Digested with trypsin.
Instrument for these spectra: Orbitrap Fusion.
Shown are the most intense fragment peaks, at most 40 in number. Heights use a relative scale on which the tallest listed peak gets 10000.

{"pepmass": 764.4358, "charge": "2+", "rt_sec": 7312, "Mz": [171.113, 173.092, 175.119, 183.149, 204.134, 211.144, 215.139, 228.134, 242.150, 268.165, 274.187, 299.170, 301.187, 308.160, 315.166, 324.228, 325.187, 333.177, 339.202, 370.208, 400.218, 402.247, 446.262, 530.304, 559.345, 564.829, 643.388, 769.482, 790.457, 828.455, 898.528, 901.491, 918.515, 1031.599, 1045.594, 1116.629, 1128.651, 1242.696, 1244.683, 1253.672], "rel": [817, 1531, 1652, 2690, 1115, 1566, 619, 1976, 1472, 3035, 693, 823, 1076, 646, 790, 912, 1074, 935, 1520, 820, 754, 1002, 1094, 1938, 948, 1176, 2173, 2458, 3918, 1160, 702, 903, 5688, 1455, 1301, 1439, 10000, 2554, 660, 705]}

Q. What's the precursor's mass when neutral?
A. Result 1526.857 Da; calc: (m/z − 1.00728) × 2.

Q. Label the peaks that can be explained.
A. 175.119 (y1 +R) | 274.187 (y2 +V) | 402.247 (y3 +Q) | 530.304 (y4 +Q) | 643.388 (y5 +I) | 790.457 (y6 +F) | 918.515 (y7 +Q) | 1031.599 (y8 +I) | 1128.651 (y9 +P) | 564.829 (y9^2+) | 1242.696 (y10 +N) | 173.092 (b2 +AT) | 400.218 (b4 +IN) | 901.491 (y7-17) | 268.165 (b3-18) | 183.149 (int(PI-28)) | 211.144 (int(PI)) | 215.139 (int(TI)) | 228.134 (int(IN)) | 242.150 (int(IQ)) | 325.187 (int(INP)) | 339.202 (int(PIQ)) | 370.208 (int(IQQ))

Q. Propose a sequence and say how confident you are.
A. ATINPIQFIQQVR
How sure: 99%
Likely co-fragmented peptide: LGIQAFEPILIEGK (2+, m/z 764.44): 171.113 (b2) | 204.134 (y2) | 333.177 (y3) | 446.262 (y4) | 559.345 (y5) | 769.482 (y7) | 898.528 (y8) | 1045.594 (y9) | 1116.629 (y10) | 1244.683 (y11)